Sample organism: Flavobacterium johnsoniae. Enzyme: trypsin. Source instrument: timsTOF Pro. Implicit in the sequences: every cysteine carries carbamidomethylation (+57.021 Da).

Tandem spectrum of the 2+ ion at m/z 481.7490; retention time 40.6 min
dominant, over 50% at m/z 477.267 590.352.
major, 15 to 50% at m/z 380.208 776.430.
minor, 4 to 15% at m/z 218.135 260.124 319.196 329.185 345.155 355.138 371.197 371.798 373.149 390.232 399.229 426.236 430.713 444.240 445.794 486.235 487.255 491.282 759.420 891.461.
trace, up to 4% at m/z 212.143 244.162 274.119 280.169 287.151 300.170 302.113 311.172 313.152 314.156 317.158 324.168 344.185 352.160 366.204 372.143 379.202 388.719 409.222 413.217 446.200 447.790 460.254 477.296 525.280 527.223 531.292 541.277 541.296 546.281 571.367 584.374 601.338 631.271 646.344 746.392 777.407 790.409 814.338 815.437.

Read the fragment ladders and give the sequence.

Given a precursor m/z of 481.7490 and a charge of 2+, the neutral mass equals 961.483 Da.

y series, C-terminal residue first, counted from water plus a proton (19.018):
y 319.196: +300.178 = a gap of unknown composition
y 390.232: +71.036 = A
y 477.267: +87.035 = S
y 590.352: +113.085 = L/I
y 776.430: +186.078 = W
y 891.461: +115.031 = D
Gap between the last y ion and the whole peptide (MH+): 71.03 = A

b ions read from the N-terminal end; the starting point is a proton (1.007):
b 373.149: +372.142 = perhaps W + W
b 486.235: +113.086 = L/I

The steps fix ADWLSA[gap 300.178], where a mass stands for residues that they leave open. Leu and Ile weigh the same, so both are written L.

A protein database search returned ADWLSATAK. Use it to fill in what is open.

300.178 = TAK (calculated 300.180)
Whole peptide: calculated 961.487 Da, measured 961.483.

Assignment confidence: very strong, 99%
Peaks accounted for:
- SAT internal, 260.124
- DW-CO internal, 274.119
- WL internal, 300.170
- DW internal, 302.113
- y3, 319.196
- a3, 345.155
- b3-H2O, 355.138
- b3, 373.149
- y7-NH3^2+, 380.208
- y7^2+, 388.719
- y4, 390.232
- y5, 477.267
- b4, 486.235
- y6, 590.352
- y7, 776.430
- y8, 891.461